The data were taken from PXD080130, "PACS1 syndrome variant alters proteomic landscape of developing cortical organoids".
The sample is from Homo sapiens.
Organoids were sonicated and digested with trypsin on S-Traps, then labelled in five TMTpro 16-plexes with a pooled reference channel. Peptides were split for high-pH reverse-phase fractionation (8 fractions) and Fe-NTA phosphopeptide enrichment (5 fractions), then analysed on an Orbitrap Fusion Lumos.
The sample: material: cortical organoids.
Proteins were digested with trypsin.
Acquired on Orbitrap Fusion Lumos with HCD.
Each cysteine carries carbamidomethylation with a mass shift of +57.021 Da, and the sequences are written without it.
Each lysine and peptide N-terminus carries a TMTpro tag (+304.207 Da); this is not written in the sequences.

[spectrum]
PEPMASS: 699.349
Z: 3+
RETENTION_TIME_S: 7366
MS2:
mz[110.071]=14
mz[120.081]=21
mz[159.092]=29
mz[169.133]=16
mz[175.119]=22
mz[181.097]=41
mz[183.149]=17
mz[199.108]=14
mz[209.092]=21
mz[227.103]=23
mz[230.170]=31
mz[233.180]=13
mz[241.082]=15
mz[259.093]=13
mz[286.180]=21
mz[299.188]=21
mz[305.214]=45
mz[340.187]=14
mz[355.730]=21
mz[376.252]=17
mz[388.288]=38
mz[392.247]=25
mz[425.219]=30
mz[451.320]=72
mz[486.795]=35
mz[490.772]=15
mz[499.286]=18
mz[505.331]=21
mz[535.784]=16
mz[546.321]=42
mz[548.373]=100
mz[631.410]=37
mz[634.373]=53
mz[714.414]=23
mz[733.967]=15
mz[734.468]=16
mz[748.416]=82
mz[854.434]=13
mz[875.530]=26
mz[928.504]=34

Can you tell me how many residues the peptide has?
Number of residues: 12.

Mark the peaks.
451.320 y1 +K; 548.373 y2 +P; 535.784 y6^2; 392.247 b1 +S; 505.331 b2 +L; 634.373 b3 +E; 748.416 b4 +N; 631.410 y3-H3PO4; 875.530 y5-H3PO4; 486.795 y6-H3PO4^2; 928.504 b6-H3PO4; 120.081 imm. F; 305.214 intact tag

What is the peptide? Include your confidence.
SLENPT[Phospho]PPFT[Phospho]PK, 99%

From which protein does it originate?
Rho guanine nucleotide exchange factor 11 (ARHGEF11, O15085), residues 663 to 674.

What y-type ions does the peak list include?
y1, y2 and y6.